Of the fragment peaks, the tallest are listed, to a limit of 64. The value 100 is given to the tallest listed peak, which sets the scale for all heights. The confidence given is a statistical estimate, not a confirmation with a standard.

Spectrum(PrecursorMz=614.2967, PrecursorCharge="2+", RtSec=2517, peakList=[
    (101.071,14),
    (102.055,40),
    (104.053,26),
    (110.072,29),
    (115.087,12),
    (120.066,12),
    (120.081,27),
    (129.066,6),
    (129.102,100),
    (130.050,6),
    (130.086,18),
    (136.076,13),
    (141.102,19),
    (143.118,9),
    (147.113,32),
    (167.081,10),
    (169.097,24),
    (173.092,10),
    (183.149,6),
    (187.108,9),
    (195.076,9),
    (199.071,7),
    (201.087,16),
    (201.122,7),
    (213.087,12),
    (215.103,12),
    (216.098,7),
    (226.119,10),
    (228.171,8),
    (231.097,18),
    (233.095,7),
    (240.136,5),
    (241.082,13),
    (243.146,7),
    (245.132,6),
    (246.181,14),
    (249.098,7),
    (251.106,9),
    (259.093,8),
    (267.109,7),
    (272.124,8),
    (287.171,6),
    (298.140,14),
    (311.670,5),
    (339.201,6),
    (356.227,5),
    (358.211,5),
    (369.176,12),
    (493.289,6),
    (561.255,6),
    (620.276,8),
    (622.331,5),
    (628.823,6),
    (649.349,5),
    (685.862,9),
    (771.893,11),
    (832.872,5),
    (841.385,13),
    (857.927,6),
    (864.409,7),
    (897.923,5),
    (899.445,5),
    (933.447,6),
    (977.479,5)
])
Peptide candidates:
1. VDNPGHPFIMT (confidence 0.99)
PTMs: none
Theoretical neutral mass: 1226.5754 Da
Mass error: +2.8 ppm
Intensity explained: 27%
Bond coverage: 6 of 10
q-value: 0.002
Source protein: creatine kinase (C7ASM1)
Residues: 61-71
Fragment ions:
| m/z | ion |
|---|---|
| 102.055 | y1-H2O |
| 104.053 | M immonium |
| 110.072 | H immonium |
| 120.066 | y1 |
| 120.081 | F immonium |
| 187.108 | a2 |
| 215.103 | b2 |
| 233.095 | y2-H2O |
| 251.106 | y2 |
| 358.211 | internal PFI |
| 620.276 | b6 |
| 649.349 | internal PGHPFI |
| 864.409 | b8 |
| 899.445 | y8 |
| 977.479 | b9 |

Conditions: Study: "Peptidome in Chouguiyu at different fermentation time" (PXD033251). The sample was prepared from Siniperca chuatsi. Recorded for this sample: material: fermented fish (Chouguiyu); treatment: spontaneous fermentation; time: 8 days fermentation; extract: peptide extract (0.01 M HCl, ethanol deproteinised). Which protease was used? None; the peptides were measured undigested. Measured on Q Exactive HF (HCD).